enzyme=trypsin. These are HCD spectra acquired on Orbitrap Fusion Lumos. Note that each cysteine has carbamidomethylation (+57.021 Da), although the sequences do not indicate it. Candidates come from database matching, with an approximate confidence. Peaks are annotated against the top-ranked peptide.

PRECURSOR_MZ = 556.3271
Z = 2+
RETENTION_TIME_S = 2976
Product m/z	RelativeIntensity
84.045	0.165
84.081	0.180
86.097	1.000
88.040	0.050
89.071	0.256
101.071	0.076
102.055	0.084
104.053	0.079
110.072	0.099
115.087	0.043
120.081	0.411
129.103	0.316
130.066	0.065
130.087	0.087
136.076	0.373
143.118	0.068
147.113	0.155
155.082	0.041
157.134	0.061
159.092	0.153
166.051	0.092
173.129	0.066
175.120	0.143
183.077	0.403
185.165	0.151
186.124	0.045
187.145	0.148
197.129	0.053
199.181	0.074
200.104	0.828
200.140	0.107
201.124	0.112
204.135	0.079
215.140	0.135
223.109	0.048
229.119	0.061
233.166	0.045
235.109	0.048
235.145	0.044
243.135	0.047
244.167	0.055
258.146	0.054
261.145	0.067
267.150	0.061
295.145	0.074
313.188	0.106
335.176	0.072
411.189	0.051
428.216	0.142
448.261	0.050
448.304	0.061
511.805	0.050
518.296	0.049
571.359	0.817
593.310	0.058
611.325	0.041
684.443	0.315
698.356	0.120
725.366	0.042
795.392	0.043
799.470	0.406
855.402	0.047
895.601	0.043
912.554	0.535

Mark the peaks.
y1 175.120
y5 571.359
y6 684.443
y7 799.470
y8 912.554
b2 200.104
b3 313.188
b4 428.216
y9-H2O(2+) 511.805
b2-NH3 183.077
b4-NH3 411.189
int. SI-CO 173.129
int. SI 201.124
int. LD 229.119
Imm-Q-NH3 84.045
Imm-L/I 86.097
Imm-D 88.040
Imm-Q 101.071

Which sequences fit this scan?
AQLDIPSIVR
Chance of being right: 0.99

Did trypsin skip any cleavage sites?
None.

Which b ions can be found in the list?
b2, b3 and b4.